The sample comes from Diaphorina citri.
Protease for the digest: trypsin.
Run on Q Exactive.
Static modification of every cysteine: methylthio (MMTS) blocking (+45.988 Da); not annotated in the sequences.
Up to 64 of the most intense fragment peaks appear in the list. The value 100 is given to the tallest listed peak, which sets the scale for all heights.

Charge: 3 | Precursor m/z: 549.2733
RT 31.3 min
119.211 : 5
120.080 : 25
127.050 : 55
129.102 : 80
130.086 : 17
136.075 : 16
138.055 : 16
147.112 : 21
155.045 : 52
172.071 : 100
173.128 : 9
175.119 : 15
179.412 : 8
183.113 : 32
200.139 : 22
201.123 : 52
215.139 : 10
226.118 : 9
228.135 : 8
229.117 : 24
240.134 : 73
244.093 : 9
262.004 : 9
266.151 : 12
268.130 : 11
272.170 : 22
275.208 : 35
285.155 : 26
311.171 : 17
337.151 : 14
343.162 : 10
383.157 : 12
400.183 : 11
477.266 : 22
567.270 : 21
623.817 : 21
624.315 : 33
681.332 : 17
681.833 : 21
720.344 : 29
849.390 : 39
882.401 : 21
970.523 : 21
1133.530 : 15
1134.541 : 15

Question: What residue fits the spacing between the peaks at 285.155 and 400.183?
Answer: Gap of 115.028 observed, consistent with residue mass 115.027 for aspartate (D).

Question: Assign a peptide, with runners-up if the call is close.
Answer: GNLDLGNLENESDKK (prob. 0.99)

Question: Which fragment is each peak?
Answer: y1 +K (147.112), y2 +K (275.208), y4 +SD (477.266), y6 +NE (720.344), y7 +E (849.390), y10 +GNL (1133.530), y10^2 (567.270), y11^2 +L (623.817), y12^2 +D (681.332), b2 +GN (172.071), b3 +L (285.155), b4 +D (400.183), y1-18 (129.102), y1-17 (130.086), b2-17 (155.045), b3-17 (268.130), b4-17 (383.157), int NL-28 (200.139), int LD-28 (201.123), int NL (228.135), int LD (229.117), int EN (244.093), int NLD (343.162), y12^2+i (681.833), y10+i (1134.541)